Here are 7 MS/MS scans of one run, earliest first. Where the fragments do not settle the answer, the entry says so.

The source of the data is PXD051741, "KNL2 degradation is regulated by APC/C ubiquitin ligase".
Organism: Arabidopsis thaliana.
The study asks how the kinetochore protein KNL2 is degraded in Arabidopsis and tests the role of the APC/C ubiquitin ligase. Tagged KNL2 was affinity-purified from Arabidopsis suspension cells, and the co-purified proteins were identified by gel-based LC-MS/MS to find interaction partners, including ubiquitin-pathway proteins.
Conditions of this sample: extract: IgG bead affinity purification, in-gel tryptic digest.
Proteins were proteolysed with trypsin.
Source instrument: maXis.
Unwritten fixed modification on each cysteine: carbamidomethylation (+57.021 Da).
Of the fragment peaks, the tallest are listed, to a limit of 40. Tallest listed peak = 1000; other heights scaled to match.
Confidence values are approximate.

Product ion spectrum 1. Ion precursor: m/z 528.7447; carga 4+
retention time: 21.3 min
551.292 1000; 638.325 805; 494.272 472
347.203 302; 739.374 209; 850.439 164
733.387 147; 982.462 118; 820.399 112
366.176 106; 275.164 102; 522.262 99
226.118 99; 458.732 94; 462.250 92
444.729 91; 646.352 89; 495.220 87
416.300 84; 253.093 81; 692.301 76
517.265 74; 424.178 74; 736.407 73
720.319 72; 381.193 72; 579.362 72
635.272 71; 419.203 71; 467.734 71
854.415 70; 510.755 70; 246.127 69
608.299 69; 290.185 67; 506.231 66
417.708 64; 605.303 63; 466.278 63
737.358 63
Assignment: CIHHSPDFQQESDDLRK (prob. 90%)
Peak assignments: 246.13 is a2 | 416.30 is y3 | 424.18 is b7^2 | 635.27 is b5 | 646.35 is y5 | 733.39 is y6

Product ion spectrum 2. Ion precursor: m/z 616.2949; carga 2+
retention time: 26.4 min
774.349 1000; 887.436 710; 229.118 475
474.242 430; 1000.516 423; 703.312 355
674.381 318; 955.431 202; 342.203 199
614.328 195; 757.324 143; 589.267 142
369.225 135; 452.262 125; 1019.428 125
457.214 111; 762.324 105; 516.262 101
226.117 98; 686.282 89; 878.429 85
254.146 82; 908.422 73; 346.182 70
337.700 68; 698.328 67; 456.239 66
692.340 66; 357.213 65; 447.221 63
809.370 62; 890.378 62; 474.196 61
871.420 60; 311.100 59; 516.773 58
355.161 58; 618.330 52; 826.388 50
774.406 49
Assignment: IVEQMDM[+15.9949]PPR (prob. 80%) / IVEQM[+15.9949]DMPPR (prob. 10%)
These differ only in where the modification sits.
Peak assignments for the first candidate: 342.20 is b3 | 369.23 is y3 | 452.26 is y4-CH4SO | 516.26 is y4 | 698.33 is b6-H2O | 762.32 is y6 | 826.39 is y7-CH4SO | 890.38 is y7 | 955.43 is y8-CH4SO | 1019.43 is y8
Probable second peptide in the scan: VEIIANDQGNR (2+), giving 229.12 is b2 | 346.18 is y3 | 474.24 is y4 | 589.27 is y5 | 703.31 is y6 | 774.35 is y7 | 887.44 is y8 | 1000.52 is y9

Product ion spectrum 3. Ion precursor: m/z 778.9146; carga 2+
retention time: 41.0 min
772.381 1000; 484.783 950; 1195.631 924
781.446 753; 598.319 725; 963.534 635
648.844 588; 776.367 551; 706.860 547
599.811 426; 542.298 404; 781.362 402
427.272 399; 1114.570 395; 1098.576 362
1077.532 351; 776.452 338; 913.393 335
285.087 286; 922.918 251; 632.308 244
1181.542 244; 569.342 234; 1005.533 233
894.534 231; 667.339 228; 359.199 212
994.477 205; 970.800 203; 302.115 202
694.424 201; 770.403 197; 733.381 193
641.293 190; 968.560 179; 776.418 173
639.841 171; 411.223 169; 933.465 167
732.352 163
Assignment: FCQNILSPLTHVK (prob. 90%)
Peak assignments: 694.42 is y6 | 770.40 is p-NH3^2 | 776.37 is b6 | 781.45 is y7 | 894.53 is y8

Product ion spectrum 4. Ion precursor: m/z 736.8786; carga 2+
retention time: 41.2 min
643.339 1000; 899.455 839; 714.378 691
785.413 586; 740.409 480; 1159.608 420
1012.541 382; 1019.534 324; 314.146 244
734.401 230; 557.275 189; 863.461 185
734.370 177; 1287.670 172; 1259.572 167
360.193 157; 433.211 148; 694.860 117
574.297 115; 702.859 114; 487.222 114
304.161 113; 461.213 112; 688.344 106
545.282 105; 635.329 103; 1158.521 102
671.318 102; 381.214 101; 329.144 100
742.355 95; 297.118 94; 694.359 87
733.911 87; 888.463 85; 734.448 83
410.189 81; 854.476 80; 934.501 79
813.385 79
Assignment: GQQFLNAAPLEER (prob. 99%)
Peak assignments: 297.12 is b3-NH3 | 304.16 is y2 | 314.15 is b3 | 461.21 is b4 | 557.28 is b5-NH3 | 574.30 is b5 | 635.33 is y11-H2O^2 | 643.34 is y5 | 671.32 is b6-NH3 | 688.34 is b6 | 714.38 is y6 | 742.36 is b7-NH3 | 785.41 is y7 | 813.39 is b8-NH3 | 899.46 is y8 | 1012.54 is y9 | 1159.61 is y10 | 1287.67 is y11

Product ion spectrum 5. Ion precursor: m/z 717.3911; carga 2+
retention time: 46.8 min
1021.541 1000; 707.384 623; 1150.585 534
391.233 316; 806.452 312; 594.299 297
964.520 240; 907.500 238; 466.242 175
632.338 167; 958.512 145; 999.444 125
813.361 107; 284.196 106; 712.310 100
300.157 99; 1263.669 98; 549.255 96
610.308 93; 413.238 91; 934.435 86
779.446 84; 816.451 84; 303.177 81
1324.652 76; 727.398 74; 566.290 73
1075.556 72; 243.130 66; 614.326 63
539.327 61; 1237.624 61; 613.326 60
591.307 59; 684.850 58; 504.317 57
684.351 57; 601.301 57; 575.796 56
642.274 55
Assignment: GILEGGTVLQYGAR (prob. 99%)
Peak assignments: 284.20 is b3 | 300.16 is LEG internal | 303.18 is y3 | 413.24 is b4 | 466.24 is y4 | 575.80 is y11^2 | 594.30 is y5 | 632.34 is y12^2 | 707.38 is y6 | 727.40 is b8 | 806.45 is y7 | 907.50 is y8 | 964.52 is y9 | 1021.54 is y10 | 1150.59 is y11 | 1263.67 is y12

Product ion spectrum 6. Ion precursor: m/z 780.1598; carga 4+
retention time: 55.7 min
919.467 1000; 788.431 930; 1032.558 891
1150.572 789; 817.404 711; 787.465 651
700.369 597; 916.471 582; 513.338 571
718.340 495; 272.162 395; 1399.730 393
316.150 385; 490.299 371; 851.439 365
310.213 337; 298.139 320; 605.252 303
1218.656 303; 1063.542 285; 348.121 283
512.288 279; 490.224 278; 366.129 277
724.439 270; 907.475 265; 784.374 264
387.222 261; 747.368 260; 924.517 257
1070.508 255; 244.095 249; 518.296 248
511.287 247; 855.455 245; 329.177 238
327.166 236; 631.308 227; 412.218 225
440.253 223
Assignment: EPIPVLPTVHYNMGGIPTNYHGEVITLR (prob. 60%)
Peak assignments: 518.30 is b5-H2O | 700.37 is y12^2 | 787.47 is y7 | 851.44 is b16-NH3^2 | 924.52 is y8 | 1399.73 is y12

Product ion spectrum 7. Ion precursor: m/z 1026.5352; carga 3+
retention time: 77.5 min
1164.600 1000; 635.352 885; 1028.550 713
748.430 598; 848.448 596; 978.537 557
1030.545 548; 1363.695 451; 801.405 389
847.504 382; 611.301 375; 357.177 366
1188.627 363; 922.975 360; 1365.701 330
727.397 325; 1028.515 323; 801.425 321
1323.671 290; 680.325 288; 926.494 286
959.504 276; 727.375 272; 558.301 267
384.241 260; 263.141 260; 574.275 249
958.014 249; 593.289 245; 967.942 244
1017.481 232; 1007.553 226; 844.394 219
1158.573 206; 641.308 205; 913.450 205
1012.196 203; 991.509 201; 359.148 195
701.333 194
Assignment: VVSVGDGIAQVYGLNEIQAGEMVLFANGVK (prob. 90%)
Peak assignments: 357.18 is LNE internal | 635.35 is y6 | 727.40 is b8 | 748.43 is y7 | 847.50 is y8 | 926.49 is b10 | 978.54 is y9 | 1007.55 is b11-H2O | 1164.60 is y11 | 1188.63 is b12 | 1363.70 is y13